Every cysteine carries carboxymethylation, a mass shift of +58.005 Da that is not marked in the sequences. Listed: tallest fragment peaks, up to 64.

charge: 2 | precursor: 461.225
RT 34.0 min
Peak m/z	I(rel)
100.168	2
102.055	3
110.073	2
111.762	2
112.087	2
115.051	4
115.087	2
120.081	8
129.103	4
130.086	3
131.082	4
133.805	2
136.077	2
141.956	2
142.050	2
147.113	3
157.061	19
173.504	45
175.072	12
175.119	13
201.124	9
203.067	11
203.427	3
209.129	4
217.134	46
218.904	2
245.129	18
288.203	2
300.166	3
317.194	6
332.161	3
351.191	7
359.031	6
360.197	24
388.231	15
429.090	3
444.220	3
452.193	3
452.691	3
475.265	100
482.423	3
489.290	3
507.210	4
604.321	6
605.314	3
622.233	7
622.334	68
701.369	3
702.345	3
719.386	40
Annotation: y1 (175.12), y3 (317.19), y4 (388.23), y5 (475.27), y6 (622.33), y7 (719.39), y7++ (360.20), b2 (203.07), y3-NH3 (300.17), y6-H2O (604.32), y7-H2O (701.37), y7-H2O++ (351.19), a2 (175.07), int. PF-CO (217.13), int. PF (245.13), int. PFS (332.16), immonium R-NH3 (112.09), immonium F (120.08)
ID: SDPFSAAAR
ID confidence: high, 99%
Modifications: none; Chemical formula: C39H60N12O14; Monoisotopic mass: 920.4352 Da; Explained intensity: 70%; Bond coverage: 6 of 8; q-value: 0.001; Organism: Mytilus edulis; Measured neutral mass: 920.435 Da; Residues the ladder does not order: S1-D2

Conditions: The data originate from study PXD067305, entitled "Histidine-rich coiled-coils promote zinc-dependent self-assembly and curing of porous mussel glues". The sample is from Mytilus edulis. Digest: trypsin. MS instrument: Orbitrap Fusion.